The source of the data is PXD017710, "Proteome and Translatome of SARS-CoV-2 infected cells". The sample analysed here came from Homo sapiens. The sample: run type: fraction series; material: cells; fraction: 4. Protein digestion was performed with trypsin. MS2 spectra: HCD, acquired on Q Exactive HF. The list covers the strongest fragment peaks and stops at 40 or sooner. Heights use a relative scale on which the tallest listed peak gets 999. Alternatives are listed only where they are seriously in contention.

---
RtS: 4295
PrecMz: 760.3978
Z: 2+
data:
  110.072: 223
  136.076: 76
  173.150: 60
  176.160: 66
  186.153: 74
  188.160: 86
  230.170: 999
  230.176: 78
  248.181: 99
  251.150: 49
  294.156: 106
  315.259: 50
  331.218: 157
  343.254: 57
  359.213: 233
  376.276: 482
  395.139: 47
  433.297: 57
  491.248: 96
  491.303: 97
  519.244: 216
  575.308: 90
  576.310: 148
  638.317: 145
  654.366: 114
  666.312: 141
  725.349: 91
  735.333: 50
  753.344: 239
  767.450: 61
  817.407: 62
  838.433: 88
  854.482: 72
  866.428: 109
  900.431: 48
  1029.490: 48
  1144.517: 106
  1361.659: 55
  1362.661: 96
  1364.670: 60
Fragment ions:
* 376.276 = y1
* 491.303 = y2
* 654.366 = y3
* 767.450 = y4
* 854.482 = y5
* 359.213 = b1
* 519.244 = b2
* 666.312 = b3
* 753.344 = b4
* 866.428 = b5
* 1029.490 = b6
* 1144.517 = b7
* 735.333 = b4-H2O
* 331.218 = a1
* 491.248 = a2
* 638.317 = a3
* 725.349 = a4
* 838.433 = a5
* 395.139 = internal-C(+57.02)FS
* 136.076 = Y immonium
* 230.170 = intact tag
Leading candidate: (+229.16)-EC(+57.02)FSLYDK(+229.16)
Confidence in the match: near certain, 99%
Not ruled out: none close
PTMs: a TMT 6/10/11-plex tag on the N-terminus, carbamidomethylation on C2 and a TMT 6/10/11-plex tag on K8 | Calculated mass: 1518.7794 Da | Precursor mass error: +1.1 ppm | Explained intensity: 70% | Backbone bonds with an ion: 7 of 7 | From protein: Calmodulin-like protein 4 (CALML4, Q96GE6) | Residues: 58-65 | Protein's organism: Homo sapiens | Order taken from the database: none